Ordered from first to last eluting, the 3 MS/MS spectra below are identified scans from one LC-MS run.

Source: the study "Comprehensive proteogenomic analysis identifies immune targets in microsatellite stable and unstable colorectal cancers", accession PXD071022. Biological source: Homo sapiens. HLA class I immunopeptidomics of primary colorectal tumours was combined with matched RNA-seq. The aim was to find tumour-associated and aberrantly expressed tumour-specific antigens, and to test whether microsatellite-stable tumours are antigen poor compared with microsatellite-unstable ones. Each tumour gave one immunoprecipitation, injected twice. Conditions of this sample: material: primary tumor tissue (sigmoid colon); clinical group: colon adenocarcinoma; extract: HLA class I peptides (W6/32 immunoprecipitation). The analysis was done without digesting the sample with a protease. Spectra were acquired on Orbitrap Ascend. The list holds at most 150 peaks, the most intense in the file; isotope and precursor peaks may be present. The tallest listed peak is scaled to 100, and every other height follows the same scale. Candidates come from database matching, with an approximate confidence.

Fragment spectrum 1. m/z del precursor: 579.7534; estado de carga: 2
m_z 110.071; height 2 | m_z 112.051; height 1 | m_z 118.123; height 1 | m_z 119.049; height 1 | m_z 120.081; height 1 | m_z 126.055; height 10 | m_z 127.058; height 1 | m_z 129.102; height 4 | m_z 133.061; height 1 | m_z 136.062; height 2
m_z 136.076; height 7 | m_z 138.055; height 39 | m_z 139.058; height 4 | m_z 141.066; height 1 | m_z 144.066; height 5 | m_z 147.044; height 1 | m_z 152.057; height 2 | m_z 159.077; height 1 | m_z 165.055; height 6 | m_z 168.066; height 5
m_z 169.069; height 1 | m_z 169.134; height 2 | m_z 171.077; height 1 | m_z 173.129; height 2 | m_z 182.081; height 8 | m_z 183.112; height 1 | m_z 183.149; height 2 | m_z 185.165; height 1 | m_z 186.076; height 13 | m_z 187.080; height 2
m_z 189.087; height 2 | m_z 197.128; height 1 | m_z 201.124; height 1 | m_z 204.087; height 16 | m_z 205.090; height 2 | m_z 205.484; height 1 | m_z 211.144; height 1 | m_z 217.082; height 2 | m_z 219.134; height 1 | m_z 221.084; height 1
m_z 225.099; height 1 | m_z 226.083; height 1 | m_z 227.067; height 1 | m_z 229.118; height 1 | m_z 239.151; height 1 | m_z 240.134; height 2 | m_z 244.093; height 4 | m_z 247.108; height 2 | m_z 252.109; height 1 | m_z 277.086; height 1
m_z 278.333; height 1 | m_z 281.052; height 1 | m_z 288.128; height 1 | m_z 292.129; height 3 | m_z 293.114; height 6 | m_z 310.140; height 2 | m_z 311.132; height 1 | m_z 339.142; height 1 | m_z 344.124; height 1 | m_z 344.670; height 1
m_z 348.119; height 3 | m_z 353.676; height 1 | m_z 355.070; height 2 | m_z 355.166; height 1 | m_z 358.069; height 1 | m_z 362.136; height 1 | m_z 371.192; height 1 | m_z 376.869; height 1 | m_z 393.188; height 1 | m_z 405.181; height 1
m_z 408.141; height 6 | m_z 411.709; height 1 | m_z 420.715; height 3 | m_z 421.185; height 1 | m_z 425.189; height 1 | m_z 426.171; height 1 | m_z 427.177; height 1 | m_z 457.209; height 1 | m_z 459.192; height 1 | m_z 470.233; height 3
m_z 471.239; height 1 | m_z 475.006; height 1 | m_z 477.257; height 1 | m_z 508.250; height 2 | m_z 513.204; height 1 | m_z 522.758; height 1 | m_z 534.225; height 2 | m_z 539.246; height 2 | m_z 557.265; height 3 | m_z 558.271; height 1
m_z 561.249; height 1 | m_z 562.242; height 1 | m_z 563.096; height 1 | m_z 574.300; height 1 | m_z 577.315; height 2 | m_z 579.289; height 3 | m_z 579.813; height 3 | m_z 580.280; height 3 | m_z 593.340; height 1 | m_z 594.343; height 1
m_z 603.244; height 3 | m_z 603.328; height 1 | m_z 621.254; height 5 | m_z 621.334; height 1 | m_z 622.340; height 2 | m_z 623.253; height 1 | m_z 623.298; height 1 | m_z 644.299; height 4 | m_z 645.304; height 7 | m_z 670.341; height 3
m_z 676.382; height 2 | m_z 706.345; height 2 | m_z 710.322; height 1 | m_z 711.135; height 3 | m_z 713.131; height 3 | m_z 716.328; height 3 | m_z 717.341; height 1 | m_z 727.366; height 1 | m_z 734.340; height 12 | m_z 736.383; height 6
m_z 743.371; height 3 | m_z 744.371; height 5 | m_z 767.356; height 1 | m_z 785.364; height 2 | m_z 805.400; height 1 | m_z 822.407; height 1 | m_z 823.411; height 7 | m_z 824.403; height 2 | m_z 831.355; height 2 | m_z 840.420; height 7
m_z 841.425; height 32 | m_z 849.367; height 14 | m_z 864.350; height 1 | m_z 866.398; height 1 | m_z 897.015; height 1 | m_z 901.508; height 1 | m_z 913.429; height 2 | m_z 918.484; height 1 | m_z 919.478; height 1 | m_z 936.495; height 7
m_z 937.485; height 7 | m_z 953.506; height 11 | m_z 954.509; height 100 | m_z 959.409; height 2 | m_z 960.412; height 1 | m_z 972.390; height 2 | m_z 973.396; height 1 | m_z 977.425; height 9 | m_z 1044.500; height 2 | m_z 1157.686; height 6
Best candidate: KEM[+15.9949]ESIDQY - 99%
Mass error: +1.0 ppm
Annotation: immonium Y at 136.076 | y1 at 182.081 | b2-H2O at 240.134 | y2-H2O at 292.129 | y2-NH3 at 293.114 | y2 at 310.140 | b5^2+ at 311.132 | b3 at 405.181 | y3-NH3 at 408.141 | b7^2+ at 425.189 | b4 at 534.225 | b5-H2O at 603.244 | b5 at 621.254 | b6-CH4SO at 670.341 | a6 at 706.345 | b6-H2O at 716.328 | b6 at 734.340 | b7-CH4SO at 785.364 | b7-H2O at 831.355 | b7 at 849.367 | b8-CH4SO at 913.429 | b8-H2O at 959.409 | b8-H2O iso1 at 960.412 | b8 at 977.425

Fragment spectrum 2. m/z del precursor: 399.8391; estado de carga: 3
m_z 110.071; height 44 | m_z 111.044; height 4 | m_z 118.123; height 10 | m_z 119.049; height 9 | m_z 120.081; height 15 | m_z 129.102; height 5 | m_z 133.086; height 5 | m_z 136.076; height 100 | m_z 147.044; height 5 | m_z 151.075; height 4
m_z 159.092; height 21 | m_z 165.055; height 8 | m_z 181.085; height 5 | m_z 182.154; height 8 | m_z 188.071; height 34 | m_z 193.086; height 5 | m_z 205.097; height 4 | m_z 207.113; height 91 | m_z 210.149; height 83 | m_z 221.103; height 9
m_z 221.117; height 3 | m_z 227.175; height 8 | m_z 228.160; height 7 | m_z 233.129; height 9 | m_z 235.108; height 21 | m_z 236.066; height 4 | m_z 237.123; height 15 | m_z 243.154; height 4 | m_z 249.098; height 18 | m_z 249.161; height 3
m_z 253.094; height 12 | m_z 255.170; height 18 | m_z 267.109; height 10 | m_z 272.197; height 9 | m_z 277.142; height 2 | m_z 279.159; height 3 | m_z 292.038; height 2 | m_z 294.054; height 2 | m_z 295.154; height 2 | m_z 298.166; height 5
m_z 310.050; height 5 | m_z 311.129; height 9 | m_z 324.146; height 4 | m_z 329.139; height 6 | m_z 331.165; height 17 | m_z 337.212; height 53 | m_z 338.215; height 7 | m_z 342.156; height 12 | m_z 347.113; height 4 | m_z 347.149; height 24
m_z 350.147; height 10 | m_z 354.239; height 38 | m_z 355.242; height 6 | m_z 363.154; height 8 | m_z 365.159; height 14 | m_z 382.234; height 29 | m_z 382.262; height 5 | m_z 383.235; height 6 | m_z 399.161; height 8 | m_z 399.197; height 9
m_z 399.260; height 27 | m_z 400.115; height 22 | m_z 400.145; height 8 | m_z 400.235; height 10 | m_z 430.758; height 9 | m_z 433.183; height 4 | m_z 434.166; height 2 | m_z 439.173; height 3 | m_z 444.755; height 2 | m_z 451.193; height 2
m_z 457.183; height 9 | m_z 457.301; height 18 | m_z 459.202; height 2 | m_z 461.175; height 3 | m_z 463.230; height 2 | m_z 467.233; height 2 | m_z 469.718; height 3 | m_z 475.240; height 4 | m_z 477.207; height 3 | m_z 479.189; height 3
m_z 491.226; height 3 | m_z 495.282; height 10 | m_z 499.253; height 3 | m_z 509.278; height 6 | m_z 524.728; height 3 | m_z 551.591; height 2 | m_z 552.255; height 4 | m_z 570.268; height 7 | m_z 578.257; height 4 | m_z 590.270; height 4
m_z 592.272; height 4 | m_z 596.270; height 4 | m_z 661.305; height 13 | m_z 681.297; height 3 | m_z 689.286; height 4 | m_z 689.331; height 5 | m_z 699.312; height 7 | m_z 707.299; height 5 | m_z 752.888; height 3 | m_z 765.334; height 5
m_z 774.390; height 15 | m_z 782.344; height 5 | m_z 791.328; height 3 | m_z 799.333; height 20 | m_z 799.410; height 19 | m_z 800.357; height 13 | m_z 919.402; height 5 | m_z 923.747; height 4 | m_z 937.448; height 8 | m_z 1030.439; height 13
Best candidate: MEHTEIDHW - 90%
Mass error: +2.8 ppm
Annotation: immonium H at 110.071 | immonium W at 159.092 | y1 at 205.097 | y2-H2O at 324.146 | y2 at 342.156 | y3-H2O at 439.173 | y3 at 457.183 | y8-H2O^2+ at 524.728 | y4-H2O at 552.255 | y4 at 570.268 | y5-H2O at 681.297 | y5 at 699.312 | y6-H2O at 782.344 | y6 at 800.357 | y7-H2O at 919.402

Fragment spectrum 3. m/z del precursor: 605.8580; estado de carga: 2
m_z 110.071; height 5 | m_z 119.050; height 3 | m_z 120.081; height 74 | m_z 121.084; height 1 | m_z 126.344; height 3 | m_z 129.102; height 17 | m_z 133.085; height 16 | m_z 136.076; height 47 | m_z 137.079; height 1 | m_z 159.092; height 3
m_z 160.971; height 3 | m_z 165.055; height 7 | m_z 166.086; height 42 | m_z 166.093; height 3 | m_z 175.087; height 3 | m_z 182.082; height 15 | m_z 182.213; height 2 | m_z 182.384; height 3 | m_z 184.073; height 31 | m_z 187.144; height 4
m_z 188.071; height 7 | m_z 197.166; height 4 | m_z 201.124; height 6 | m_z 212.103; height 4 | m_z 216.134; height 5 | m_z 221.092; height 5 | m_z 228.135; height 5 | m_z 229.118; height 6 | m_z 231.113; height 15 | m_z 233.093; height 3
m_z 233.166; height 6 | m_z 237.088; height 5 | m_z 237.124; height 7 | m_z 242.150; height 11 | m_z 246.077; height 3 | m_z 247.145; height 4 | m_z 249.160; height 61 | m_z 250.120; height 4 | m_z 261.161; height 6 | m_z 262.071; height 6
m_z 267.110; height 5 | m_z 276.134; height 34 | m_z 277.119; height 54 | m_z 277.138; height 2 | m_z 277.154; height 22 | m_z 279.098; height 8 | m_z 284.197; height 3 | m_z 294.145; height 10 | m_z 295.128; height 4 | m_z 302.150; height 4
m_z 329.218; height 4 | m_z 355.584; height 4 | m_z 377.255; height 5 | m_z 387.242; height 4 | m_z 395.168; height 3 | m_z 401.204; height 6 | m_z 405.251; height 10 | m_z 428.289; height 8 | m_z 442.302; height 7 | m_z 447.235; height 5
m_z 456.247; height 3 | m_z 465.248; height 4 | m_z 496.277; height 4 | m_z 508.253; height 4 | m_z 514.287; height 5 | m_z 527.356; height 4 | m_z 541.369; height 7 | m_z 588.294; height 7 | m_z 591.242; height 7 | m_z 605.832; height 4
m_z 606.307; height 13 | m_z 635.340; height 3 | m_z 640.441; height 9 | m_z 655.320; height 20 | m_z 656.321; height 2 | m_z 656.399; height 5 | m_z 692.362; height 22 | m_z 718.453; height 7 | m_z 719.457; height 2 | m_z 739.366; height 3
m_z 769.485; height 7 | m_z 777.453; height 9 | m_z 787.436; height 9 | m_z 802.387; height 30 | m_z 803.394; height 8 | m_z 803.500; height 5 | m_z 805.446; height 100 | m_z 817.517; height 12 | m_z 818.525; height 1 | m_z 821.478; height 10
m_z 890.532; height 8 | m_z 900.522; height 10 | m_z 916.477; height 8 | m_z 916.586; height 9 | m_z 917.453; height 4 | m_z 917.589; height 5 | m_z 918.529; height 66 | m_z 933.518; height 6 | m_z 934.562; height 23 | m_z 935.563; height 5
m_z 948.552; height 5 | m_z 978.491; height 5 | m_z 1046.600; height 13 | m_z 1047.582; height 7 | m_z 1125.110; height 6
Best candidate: IYISKIVVEF - 99%
Mass error: +0.4 ppm
Annotation: immonium F at 120.081 | immonium F iso1 at 121.084 | immonium Y at 136.076 | immonium Y iso1 at 137.079 | y1 at 166.086 | a2 at 249.160 | y2-H2O at 277.119 | b2 at 277.154 | y2 at 295.128 | int(ISK) at 329.218 | int(SKIV) at 428.289 | int(ISKI) at 442.302 | b6 at 718.453 | b6 iso1 at 719.457 | b7 at 817.517 | b7 iso1 at 818.525 | y7 at 821.478 | b8 at 916.586 | b8 iso1 at 917.589 | y8 at 934.562 | y8 iso1 at 935.563
Looks chimeric with: KYLTEGLLQF, 2+, precursor 606.34. Ions: y2 at 294.145 | b3 at 405.251 | b5 at 635.340 | b6 at 692.362 | b7 at 805.446 | b8 at 918.529